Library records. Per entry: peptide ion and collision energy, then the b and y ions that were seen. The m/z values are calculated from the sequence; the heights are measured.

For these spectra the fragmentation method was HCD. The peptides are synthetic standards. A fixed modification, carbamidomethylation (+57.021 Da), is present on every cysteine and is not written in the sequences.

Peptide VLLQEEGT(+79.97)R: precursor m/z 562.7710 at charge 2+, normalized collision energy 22
175.119:40 (y1)
213.160:870 (b2)
326.244:280 (b3)
400.153:60 (y6^2)
413.154:90 (y3)
454.302:150 (b4)
456.695:800 (y7^2)
513.237:270 (y8^2)
542.197:130 (y4)
583.345:90 (b5)
671.240:350 (y5)
712.388:70 (b6)
769.409:20 (b7)
799.298:340 (y6)
912.382:1000 (y7)
1025.466:80 (y8)

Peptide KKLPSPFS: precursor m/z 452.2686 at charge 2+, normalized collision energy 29
106.050:240 (y1)
253.118:160 (y2)
326.213:810 (b6^2)
350.171:830 (y3)
370.281:420 (b3)
399.747:1000 (b7^2)
467.334:120 (b4)
534.256:320 (y5)
554.366:340 (b5)
647.340:130 (y6)
775.435:280 (y7)
798.487:120 (b7)

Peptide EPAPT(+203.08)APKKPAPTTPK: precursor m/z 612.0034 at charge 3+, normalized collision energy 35
147.113:150 (y1)
227.103:70 (b2)
244.166:1000 (y2)
298.140:20 (b3)
345.213:120 (y3)
356.205:30 (y7^2)
532.827:160 (y10^2)
543.314:440 (y5)
568.345:100 (y11^2)
614.351:70 (y6)
711.404:620 (y7)
839.499:110 (y8)
1064.646:440 (y10)

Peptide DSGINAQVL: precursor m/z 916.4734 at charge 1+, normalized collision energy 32
132.102:120 (y1)
203.066:50 (b2)
231.170:80 (y2)
260.088:370 (b3)
359.229:110 (y3)
373.172:370 (b4)
487.215:250 (b5)
558.252:1000 (b6)
686.310:300 (b7)
785.379:180 (b8)

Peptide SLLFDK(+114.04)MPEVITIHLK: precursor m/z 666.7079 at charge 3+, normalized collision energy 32
147.113:100 (y1)
201.123:640 (b2)
260.197:70 (y2)
314.207:210 (b3)
362.739:50 (y6^2)
397.256:280 (y3)
510.340:110 (y4)
525.321:220 (y9^2)
590.842:30 (y10^2)
611.388:380 (y5)
711.911:70 (y11^2)
724.472:350 (y6)
769.424:80 (y12^2)
818.441:60 (b6)
823.540:250 (y7)
842.958:150 (y13^2)
899.500:110 (y14^2)
949.481:80 (b7)
952.583:140 (y8)
1049.635:1000 (y9)
1175.577:50 (b9)
1180.676:170 (y10)

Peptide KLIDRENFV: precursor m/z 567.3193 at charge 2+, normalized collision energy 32
118.086:50 (y1)
242.186:90 (b2)
265.155:90 (y2)
355.270:40 (b3)
378.224:10 (b6^2)
435.246:90 (b7^2)
470.297:30 (b4)
508.780:120 (b8^2)
626.398:20 (b5)
664.341:170 (y5)
755.441:20 (b6)
779.368:280 (y6)
869.484:110 (b7)
892.452:1000 (y7)
1005.536:720 (y8)
1016.552:50 (b8)

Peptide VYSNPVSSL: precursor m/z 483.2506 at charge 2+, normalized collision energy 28
132.102:800 (y1)
219.134:1000 (y2)
263.139:330 (b2)
306.166:270 (y3)
350.171:90 (b3)
464.214:480 (b4)
502.287:300 (y5)
561.267:320 (b5)
660.335:110 (b6)
747.367:70 (b7)
834.399:240 (b8)

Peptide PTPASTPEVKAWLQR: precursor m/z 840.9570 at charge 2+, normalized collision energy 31
175.119:74 (y1)
199.108:168 (b2)
296.160:21 (b3)
303.178:32 (y2)
367.198:63 (b4)
416.262:42 (y3)
555.277:42 (b6)
563.822:158 (y9^2)
602.341:84 (y4)
614.346:53 (y10^2)
657.862:84 (y11^2)
673.378:126 (y5)
693.380:53 (y12^2)
741.907:1000 (y13^2)
792.431:126 (y14^2)
801.473:116 (y6)
900.541:63 (y7)
1029.584:42 (y8)
1126.637:832 (y9)
1227.684:116 (y10)
1314.716:126 (y11)
1385.754:53 (y12)
1482.806:105 (y13)